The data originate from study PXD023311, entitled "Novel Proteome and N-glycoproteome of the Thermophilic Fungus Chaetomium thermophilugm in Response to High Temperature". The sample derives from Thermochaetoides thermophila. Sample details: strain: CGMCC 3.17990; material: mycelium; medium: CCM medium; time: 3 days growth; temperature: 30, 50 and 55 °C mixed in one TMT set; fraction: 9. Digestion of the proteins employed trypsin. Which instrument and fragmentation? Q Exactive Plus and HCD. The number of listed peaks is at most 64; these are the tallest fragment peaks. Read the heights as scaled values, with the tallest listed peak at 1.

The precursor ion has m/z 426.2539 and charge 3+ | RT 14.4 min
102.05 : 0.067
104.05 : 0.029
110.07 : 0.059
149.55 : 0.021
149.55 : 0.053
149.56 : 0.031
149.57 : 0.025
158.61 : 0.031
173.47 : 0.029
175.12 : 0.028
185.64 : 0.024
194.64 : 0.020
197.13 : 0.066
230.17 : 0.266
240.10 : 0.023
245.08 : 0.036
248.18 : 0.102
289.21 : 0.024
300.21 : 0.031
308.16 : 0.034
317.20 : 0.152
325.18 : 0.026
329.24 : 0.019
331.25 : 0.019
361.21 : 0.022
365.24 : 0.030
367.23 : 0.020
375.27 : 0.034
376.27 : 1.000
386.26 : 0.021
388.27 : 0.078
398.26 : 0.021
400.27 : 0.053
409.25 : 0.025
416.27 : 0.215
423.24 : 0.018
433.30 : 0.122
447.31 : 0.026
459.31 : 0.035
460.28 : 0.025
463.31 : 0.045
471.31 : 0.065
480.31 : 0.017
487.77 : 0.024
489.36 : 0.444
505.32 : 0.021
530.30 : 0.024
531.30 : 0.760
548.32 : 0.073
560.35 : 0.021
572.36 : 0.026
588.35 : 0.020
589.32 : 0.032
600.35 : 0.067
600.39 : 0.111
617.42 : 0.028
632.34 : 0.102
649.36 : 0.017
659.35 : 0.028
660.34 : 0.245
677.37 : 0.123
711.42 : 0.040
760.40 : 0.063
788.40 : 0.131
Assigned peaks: 376.27 [y1 +K(tmt)], 489.36 [y2 +L], 617.42 [y3 +Q], 317.20 [b1 +(tmt)-S], 416.27 [b2 +V], 531.30 [b3 +D], 660.34 [b4 +E], 788.40 [b5 +Q], 600.39 [y3-NH3], 398.26 [b2-H2O], 289.21 [a1], 388.27 [a2], 632.34 [a4], 760.40 [a5], 245.08 [DE internal], 102.05 [imm(E)], 230.17 [intact tag]
Best hit: (tmt)-SVDEQLK(tmt)
Posterior probability: 0.98
Next best: nothing close
Formula: C50[13C]8H99N11[15N]2O18; Theoretical neutral mass: 1275.7440 Da; Error: -3.2 ppm; Explained intensity: 68%; Bonds covered: 6 of 6; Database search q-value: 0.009; Source protein: Putative oxysterol binding protein (CTHT_0051110, G0SDA8); Order not shown by the fragments: none